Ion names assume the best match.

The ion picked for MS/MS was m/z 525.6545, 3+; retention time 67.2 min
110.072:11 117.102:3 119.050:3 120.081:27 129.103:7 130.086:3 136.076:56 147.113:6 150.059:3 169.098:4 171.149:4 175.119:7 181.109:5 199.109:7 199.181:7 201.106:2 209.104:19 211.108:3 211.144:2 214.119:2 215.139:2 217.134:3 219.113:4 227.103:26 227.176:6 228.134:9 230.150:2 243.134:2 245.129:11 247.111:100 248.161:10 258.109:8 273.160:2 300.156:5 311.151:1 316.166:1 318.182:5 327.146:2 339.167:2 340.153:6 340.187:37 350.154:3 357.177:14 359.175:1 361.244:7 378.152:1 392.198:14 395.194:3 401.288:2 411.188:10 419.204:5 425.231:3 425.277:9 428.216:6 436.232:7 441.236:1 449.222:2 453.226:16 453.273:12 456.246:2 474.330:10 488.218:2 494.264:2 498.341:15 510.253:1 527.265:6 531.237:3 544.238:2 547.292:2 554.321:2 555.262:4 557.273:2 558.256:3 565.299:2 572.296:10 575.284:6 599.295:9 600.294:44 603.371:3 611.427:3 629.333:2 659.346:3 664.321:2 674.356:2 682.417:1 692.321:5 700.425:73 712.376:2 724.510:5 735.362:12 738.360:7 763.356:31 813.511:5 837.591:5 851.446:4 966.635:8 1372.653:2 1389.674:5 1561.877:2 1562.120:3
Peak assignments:
immonium H 110.072
a2 171.149
y1 175.119
b3 359.175
y3 401.288
y4 498.341
y5 611.427
y6 724.510
b6 738.360
y7 837.591
b7 851.446
y8 966.635
Top candidate: VVC(+57.02)LHEILIPLLR, fairly high, 90%
Elemental formula: C73H127N19O17S; Theoretical neutral mass: 1573.9378 Da; Error: +2.5 ppm; Matched intensity: 8%; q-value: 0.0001; Measured neutral mass: 1573.942 Da
Probable co-eluting peptide: HAPFFYLPELITK/3 at m/z 525.96, with y1 147.113, b2 209.104, y2 248.161, y3 361.244, b4 453.226, y4 474.330, b5 600.294, y5 603.371, y6 700.425, b6 763.356, y7 813.511

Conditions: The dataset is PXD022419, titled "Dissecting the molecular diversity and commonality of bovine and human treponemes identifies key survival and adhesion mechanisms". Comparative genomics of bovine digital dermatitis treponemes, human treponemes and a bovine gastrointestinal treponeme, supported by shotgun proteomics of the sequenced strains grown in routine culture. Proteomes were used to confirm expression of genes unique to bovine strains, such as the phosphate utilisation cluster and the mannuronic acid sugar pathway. Conditions of this sample: organism: Treponema phagedenis; material: cell pellet. Proteolysis: trypsin. Acquired on Q Exactive.